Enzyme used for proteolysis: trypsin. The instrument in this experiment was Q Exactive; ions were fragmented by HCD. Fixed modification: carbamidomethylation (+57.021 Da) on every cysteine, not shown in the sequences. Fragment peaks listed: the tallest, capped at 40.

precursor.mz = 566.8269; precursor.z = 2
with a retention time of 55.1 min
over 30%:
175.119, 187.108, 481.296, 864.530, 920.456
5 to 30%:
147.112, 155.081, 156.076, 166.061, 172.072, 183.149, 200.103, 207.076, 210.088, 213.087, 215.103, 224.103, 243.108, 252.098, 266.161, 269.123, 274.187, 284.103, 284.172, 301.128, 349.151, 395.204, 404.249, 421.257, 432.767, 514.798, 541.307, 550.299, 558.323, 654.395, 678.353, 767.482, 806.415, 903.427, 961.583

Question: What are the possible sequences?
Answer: NGPPIIHSGIK
Certainty: near certain, 99%
Runners-up: none close

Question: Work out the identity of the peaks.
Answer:
- y1, 147.112
- internal-GP, 155.081
- b2, 172.072
- b3-NH3, 252.098
- b3, 269.123
- b4-NH3, 349.151
- internal-IHSG, 395.204
- y4, 404.249
- y8²⁺, 432.767
- y9²⁺, 481.296
- y5, 541.307
- prec-NH3²⁺, 558.323
- y6, 654.395
- y7, 767.482
- y8, 864.530
- y9, 961.583
Probably co-isolated: DVNQQEFVR, charge 2, m/z 567.78; its peaks: y1 175.119, b2 215.103, y2 274.187, y3 421.257, y4 550.299, y5 678.353, y6 806.415, y7 920.456